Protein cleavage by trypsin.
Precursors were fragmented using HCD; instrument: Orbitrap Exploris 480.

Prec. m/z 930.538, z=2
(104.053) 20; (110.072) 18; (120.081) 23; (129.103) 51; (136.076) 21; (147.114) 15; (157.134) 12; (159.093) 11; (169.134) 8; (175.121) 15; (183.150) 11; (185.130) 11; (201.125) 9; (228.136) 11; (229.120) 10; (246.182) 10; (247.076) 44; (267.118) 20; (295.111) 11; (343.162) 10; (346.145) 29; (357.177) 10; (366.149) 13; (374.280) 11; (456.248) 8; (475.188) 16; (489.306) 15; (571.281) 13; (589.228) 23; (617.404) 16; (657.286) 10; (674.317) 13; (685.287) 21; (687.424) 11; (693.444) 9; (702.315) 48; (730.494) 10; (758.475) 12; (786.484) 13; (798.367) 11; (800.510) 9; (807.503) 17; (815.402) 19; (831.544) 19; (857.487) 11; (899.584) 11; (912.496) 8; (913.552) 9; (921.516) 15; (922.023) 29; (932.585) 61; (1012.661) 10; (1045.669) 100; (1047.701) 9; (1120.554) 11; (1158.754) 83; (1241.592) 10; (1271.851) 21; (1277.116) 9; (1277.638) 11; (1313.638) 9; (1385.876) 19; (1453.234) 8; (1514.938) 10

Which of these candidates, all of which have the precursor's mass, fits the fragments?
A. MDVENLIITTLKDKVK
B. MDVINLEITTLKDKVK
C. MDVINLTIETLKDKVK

The answer is A. Compare the matched b and y ions: 22 for A, 15 for B and 12 for C.

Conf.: 99%
Annotation:
* 104.053 = imm. M
* 129.103 = y(1)-18
* 147.114 = y(1)
* 201.125 = internal VE-28
* 228.136 = internal NL
* 229.120 = internal VE
* 246.182 = y(2)
* 247.076 = b(2)
* 343.162 = internal VEN
* 346.145 = b(3)
* 357.177 = internal ENL
* 374.280 = y(3)
* 456.248 = internal VENL
* 475.188 = b(4)
* 489.306 = y(4)
* 589.228 = b(5)
* 617.404 = y(5)
* 685.287 = b(6)-17
* 693.444 = y(12)^2
* 702.315 = b(6)
* 730.494 = y(6)
* 798.367 = b(7)-17
* 807.503 = y(14)^2
* 815.402 = b(7)
* 831.544 = y(7)
* 857.487 = b(15)^2
* 922.023 = prec-17^2
* 932.585 = y(8)
* 1045.669 = y(9)
* 1158.754 = y(10)
* 1271.851 = y(11)
* 1385.876 = y(12)
* 1514.938 = y(13)